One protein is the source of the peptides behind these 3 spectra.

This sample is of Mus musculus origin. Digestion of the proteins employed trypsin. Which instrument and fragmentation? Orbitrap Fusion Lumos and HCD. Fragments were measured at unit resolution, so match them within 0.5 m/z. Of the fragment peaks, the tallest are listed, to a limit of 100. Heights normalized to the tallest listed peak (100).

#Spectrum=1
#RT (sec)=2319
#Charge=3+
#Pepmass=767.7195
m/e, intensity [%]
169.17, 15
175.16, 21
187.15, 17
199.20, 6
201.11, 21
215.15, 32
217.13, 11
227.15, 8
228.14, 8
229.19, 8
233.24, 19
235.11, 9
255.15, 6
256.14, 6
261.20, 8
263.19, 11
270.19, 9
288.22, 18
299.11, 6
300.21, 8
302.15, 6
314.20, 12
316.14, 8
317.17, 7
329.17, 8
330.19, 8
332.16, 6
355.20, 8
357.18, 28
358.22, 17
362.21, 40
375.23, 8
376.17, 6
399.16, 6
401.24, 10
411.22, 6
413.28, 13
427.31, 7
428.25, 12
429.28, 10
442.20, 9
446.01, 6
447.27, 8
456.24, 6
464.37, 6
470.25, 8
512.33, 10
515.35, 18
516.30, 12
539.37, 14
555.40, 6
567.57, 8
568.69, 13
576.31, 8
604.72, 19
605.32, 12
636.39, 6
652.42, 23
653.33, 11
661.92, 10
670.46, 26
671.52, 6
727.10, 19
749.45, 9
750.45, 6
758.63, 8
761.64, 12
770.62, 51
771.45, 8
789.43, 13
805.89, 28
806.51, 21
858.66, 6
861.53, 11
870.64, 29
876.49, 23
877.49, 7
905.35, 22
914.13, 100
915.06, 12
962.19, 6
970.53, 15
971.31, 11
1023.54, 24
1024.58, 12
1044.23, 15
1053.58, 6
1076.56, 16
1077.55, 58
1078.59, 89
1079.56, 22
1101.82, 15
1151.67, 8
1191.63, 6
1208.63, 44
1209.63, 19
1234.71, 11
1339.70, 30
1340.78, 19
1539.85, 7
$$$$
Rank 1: VDFLSEASIMGQFSHHNIIR [secure]
What each peak is:
914.13  y16 2+
770.62  y13 2+
1208.63  y10
362.21  b3
215.15  b2
1339.70  y11
870.64  y15 2+
805.89  y14 2+
670.46  y11 2+
1023.54  y8
652.42  y5
876.49  y7
175.16  y1
727.10  y12 2+
604.72  y10 2+
1209.63  y10 isotope
1340.78  y11 isotope
515.35  y4
288.22  y2
187.15  a2
1044.23  y18 2+
1101.82  y19 2+
970.53  y17 2+
789.43  y6
1024.58  y8 isotope
653.33  y5 isotope
861.53  y15-H2O 2+
512.33  y8 2+
401.24  y3
270.19  y2-H2O
447.27  a4 or y11 3+
1151.67  y9
1539.85  y13
877.49  y7 isotope
1191.63  y10-NH3

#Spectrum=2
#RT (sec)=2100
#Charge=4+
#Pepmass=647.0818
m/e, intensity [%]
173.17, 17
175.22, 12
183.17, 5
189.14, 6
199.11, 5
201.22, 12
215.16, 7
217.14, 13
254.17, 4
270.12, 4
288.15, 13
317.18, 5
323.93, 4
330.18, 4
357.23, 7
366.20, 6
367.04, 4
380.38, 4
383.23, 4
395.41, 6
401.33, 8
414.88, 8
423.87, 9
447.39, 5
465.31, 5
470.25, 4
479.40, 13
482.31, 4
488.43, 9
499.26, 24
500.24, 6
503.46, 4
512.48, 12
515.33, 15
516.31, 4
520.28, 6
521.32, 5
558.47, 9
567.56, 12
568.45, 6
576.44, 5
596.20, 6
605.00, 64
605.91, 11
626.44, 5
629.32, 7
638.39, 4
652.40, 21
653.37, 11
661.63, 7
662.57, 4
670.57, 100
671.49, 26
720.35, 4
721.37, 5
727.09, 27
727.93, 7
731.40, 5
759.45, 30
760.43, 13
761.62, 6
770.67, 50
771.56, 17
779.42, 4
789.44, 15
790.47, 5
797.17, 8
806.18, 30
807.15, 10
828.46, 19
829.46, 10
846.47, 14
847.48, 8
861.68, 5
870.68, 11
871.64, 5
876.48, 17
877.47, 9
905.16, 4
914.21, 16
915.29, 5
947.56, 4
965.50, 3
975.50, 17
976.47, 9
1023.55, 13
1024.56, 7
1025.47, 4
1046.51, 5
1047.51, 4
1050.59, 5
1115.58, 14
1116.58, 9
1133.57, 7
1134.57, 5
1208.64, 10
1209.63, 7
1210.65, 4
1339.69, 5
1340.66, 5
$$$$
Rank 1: QRVDFLSEASIMGQFSHHNIIR [secure]
What each peak is:
670.57  y11 2+
605.00  y10 2+
770.67  y13 2+
759.45  b6
806.18  y14 2+
727.09  y12 2+
499.26  b4
652.40  y5
828.46  b7-H2O
876.48  y7
975.50  b8
914.21  y16 2+
789.44  y6
515.33  y4
1115.58  b10-H2O
846.47  b7
760.43  b6 isotope
288.15  y2
1023.55  y8
567.56  b10 2+
512.48  y8 2+
175.22  y1
201.22  y3 2+
870.68  y15 2+
653.37  y5 isotope
1208.64  y10
488.43  b8 2+
877.47  y7 isotope
976.47  b8 isotope
423.87  b7 2+
847.48  b7 isotope
401.33  y3
1209.63  y10 isotope
1024.56  y8 isotope
629.32  b5-NH3
366.20  b3-H2O
500.24  b4 isotope
731.40  a6
790.47  y6 isotope
1046.51  b9
1339.69  y11
482.31  b4-NH3
383.23  y3-H2O
516.31  y4 isotope
1047.51  b9 isotope

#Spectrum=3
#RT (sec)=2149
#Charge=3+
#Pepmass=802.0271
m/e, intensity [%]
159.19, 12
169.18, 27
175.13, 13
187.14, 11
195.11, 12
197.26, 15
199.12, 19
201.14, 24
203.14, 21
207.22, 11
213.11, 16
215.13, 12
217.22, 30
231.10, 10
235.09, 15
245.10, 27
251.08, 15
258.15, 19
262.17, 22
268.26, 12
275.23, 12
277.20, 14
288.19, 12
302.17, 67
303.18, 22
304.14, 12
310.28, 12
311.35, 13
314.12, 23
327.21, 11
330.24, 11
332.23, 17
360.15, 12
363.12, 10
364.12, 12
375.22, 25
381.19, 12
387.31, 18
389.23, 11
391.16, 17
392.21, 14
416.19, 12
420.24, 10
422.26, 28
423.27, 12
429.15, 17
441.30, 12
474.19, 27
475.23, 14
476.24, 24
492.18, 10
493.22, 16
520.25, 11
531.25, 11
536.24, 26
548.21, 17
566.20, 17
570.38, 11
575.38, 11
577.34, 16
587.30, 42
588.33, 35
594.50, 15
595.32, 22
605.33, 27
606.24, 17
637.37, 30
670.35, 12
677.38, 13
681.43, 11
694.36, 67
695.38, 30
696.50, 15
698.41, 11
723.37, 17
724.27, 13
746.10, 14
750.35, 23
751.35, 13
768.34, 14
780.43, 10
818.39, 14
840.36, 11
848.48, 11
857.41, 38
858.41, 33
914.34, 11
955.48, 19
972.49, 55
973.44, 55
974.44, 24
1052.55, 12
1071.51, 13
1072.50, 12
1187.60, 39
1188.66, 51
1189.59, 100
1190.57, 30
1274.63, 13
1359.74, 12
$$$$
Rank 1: ETFNLYYAESDVDYGTNFQK [secure]
What each peak is:
694.36  y6
972.49  y8
587.30  b5-H2O
857.41  y7
637.37  y5
695.38  y6 isotope
422.26  y3
474.19  b4-H2O
605.33  b5
536.24  y4 or y9 2+
750.35  b6-H2O
203.14  a2
955.48  y8-NH3
258.15  y2-NH3
213.11  b2-H2O
577.34  a5
768.34  b6
677.38  y6-NH3
1071.51  y9
275.23  y2
360.15  b3-H2O
840.36  y7-NH3
492.18  b4
231.10  b2

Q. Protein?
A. Ephrin type-A receptor 2 (Epha2, Q03145).

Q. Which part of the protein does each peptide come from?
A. ETFNLYYAESDVDYGTNFQK (116-135), QRVDFLSEASIMGQFSHHNIIR (657-678), VDFLSEASIMGQFSHHNIIR (659-678).

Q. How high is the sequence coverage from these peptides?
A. They account for 42 of the protein's 977 residues (4%).